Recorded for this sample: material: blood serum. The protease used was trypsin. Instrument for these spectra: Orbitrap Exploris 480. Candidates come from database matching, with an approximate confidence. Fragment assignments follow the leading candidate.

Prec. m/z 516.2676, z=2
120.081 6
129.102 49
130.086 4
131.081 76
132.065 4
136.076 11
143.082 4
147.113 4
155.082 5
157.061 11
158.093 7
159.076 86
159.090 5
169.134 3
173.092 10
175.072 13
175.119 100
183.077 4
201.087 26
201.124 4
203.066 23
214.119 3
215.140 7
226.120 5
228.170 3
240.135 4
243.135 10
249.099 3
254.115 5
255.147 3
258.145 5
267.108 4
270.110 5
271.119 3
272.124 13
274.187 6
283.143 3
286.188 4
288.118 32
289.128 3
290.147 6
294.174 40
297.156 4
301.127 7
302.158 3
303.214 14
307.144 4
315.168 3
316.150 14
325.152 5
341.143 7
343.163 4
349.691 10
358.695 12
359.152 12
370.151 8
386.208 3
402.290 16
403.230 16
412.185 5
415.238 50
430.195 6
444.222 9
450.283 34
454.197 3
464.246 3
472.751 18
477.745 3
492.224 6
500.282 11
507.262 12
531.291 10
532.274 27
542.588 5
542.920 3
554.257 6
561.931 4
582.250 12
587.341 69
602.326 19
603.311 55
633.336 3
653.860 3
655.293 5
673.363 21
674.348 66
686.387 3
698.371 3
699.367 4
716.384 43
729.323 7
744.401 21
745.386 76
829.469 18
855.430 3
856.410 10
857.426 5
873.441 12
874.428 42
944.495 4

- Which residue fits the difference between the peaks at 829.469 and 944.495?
  They sit 115.026 apart, and that matches aspartate (D) (residue mass 115.027).

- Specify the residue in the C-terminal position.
  Arginine, symbol R.

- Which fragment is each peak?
  y1: 175.119
y4: 587.341
y6(2+): 415.238
y5: 716.384
y4(2+): 294.174
y3: 450.283
b2: 203.066
y6: 829.469
y7(2+): 472.751
y2: 303.214
b3: 316.150
a2: 175.072
y5(2+): 358.695
precursor-18(2+): 507.262
b5: 582.250
y5-18(2+): 349.691
b6: 729.323
y1-17: 158.093
imm. F: 120.081
a5: 554.257
y2-17: 286.188
y7: 944.495
y5-18: 698.371

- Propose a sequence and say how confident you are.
  SDLEHFKR
How sure: secure

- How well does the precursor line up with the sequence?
  That is an error of +1.0 ppm, since the calculated m/z is 516.2671.